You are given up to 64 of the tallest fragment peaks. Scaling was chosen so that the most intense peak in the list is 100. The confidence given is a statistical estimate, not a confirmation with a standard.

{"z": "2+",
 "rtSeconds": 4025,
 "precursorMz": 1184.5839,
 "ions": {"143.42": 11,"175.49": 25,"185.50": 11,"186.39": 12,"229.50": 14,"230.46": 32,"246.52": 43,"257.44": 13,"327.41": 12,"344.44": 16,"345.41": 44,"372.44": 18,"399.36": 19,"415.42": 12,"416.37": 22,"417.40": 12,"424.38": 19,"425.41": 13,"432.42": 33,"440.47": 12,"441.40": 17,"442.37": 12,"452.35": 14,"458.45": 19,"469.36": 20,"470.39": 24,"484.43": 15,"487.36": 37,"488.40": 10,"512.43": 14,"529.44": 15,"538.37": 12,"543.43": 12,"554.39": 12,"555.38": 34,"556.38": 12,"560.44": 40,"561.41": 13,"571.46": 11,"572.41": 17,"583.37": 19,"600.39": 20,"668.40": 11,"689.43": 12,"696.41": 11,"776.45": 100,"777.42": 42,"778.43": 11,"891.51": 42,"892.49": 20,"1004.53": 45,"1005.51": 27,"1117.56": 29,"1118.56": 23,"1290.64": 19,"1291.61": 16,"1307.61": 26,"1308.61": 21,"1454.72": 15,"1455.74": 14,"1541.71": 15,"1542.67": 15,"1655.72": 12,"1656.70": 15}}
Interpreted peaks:
* 246.52 = y2
* 432.42 = y4
* 560.44 = y5
* 689.43 = y6
* 776.45 = y7
* 891.51 = y8
* 1004.53 = y9
* 1117.56 = y10
* 1307.61 = y11
* 1454.72 = y12
* 1541.71 = y13
* 1655.72 = y14
* 143.42 = b2
* 257.44 = b3
* 372.44 = b4
* 487.36 = b5
* 600.39 = b6
* 543.43 = y5-NH3
* 469.36 = b5-H2O
* 470.39 = b5-NH3
* 583.37 = b6-NH3
* 696.41 = b7-NH3
* 572.41 = a6
* 488.40 = b5 M+1
* 561.41 = y5 M+1
* 777.42 = y7 M+1
* 892.49 = y8 M+1
* 1005.51 = y9 M+1
* 1118.56 = y10 M+1
* 1308.61 = y11 M+1
* 1455.74 = y12 M+1
* 1542.67 = y13 M+1
* 1656.70 = y14 M+1
First choice: AANDDLLNSFW(kyn)LLDSEKGEAR [90%]
PTMs: oxidation to kynurenine on W11
Calculated monoisotopic mass: 2367.1343 Da
Cleavages seen: 17 of 20
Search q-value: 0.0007
From protein: Autonomous glycyl radical cofactor (grcA, P68067)
Species: Escherichia coli
Observed mass: 2367.153 Da
Order taken from the database: G18-E19, A20-R21

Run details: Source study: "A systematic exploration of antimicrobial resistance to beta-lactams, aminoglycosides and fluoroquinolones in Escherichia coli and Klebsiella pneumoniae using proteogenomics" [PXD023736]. The sample under study is from Escherichia coli. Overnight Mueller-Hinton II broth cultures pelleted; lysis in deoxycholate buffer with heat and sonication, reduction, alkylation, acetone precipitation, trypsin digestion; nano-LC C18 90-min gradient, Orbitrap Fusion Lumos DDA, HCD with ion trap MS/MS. The sample: material: cell pellet; medium: Mueller-Hinton II broth; time: overnight culture. Protease used: trypsin. These are HCD spectra acquired on Orbitrap Fusion Lumos. The fragment scans are low resolution (about ±0.5 m/z).